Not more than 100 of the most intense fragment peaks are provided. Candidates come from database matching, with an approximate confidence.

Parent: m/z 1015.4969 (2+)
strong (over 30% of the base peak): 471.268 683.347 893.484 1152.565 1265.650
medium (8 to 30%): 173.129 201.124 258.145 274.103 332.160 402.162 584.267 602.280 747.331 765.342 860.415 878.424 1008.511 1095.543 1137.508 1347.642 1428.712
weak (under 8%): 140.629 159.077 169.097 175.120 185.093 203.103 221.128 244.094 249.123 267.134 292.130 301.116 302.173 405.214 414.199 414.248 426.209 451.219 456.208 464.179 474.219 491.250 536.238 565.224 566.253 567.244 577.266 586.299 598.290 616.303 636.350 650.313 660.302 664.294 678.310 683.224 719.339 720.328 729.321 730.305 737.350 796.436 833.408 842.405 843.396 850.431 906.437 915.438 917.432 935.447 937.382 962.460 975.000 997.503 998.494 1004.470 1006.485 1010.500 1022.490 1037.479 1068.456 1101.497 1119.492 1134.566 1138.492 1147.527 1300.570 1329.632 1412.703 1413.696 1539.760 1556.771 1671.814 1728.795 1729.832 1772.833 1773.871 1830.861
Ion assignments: y3 (258.145) | y4 (414.248) | y5 (471.268) | y6 (586.299) | y7 (683.347) | y8 (796.436) | y9 (893.484) | y10 (1008.511) | y11 (1095.543) | y12 (1152.565) | y13 (1265.650) | y14 (1428.712) | y15 (1556.771) | y18^2 (915.438) | b2 (201.124) | b3 (302.173) | b5 (474.219) | b6 (602.280) | b7 (765.342) | b8 (878.424) | b9 (935.447) | b11 (1137.508) | b13 (1347.642) | b17 (1772.833) | y18-H2O^2 (906.437) | b5-H2O (456.208) | b6-H2O (584.267) | b7-H2O (747.331) | b8-H2O (860.415) | b9-H2O (917.432) | b10-H2O (1004.470) | b11-H2O (1119.492) | b13-H2O (1329.632) | b19-NH3^2 (962.460) | a2 (173.129) | a7 (737.350) | a8 (850.431) | prec-H2O^2 (1006.485) | internal-TG (159.077) | internal-PA (169.097) | internal-DQ (244.094) | internal-TGD (274.103) | internal-QY (292.130) | internal-GDQ (301.116) | internal-TGDQ (402.162) | internal-QYL (405.214) | internal-PDGR (426.209) | internal-GDQY (464.179) | internal-PLPDGR (636.350)
Best hit: SLTGDQYLGSDPLPDGRPAA
Estimated confidence: 0.99
Error: +2.0 ppm | Intensity explained: 78% | Measured neutral mass: 2028.979 Da | Cleavage: one end was not made by the enzyme

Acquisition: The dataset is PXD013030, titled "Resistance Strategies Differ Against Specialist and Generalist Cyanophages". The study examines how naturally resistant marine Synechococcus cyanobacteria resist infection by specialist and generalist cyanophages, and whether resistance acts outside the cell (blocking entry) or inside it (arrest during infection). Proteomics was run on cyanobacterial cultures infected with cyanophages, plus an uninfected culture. Sample details: organism: Synechococcus; treatment: cyanophage infection. Protein digestion was performed with trypsin. Precursors were fragmented using HCD; instrument: Q Exactive.